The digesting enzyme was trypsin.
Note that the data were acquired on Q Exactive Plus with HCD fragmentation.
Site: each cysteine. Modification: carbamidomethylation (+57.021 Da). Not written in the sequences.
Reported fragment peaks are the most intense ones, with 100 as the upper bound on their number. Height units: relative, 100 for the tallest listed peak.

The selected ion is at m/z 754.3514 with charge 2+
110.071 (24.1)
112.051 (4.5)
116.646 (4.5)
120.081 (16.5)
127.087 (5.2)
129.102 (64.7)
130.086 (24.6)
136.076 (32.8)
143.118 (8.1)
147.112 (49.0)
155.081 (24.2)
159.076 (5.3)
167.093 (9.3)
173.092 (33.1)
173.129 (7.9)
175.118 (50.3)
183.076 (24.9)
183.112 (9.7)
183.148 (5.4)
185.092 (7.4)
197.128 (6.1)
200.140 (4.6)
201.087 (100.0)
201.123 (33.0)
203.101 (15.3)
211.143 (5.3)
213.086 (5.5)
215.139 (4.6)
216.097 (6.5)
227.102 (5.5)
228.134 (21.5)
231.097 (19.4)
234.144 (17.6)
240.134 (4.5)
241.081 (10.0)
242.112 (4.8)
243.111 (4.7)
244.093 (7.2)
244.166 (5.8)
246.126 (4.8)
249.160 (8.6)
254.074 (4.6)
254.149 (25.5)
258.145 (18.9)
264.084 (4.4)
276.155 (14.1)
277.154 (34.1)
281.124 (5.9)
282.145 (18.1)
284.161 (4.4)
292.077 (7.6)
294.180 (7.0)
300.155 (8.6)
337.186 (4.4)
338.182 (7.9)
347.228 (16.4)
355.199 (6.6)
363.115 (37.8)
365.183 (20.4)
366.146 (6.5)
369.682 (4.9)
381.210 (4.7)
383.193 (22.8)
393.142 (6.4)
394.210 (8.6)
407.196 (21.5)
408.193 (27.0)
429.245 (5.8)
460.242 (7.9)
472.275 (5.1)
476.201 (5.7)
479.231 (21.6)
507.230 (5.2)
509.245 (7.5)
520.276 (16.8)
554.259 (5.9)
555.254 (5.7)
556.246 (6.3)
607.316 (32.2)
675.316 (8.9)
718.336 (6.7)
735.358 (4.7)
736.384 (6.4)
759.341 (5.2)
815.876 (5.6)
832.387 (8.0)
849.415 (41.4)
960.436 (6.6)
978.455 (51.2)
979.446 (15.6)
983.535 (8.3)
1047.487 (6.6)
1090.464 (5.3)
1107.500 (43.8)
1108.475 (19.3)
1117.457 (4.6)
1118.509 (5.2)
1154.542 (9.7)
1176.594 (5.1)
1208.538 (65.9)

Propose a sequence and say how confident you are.
1) EAVTEENQSLMEK - 99%

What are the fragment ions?
b2 (201.087), y10 (1208.538), y1-H2O (129.102), y8 (978.455), y1 (147.112), y9 (1107.500), y7 (849.415), a2 (173.092), internal VT (201.123), y5 (607.316), b2-H2O (183.076), y1-NH3 (130.086), b4-H2O (383.193), y3 (407.196), internal TE (231.097), y2-H2O (258.145), b3-H2O (282.145), y4 (520.276), internal TE-CO (203.101), y2 (276.155), internal VT-H2O (183.112), b3 (300.155), y7-NH3 (832.387), internal VT-CO (173.129), internal EN (244.093), y6-NH3 (718.336), y8-H2O (960.436), internal QS (216.097), y9^2+ (554.259), internal TE-H2O (213.086), y9-NH3 (1090.464)

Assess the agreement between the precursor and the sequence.
Expected m/z 754.3509; deviation +0.7 ppm.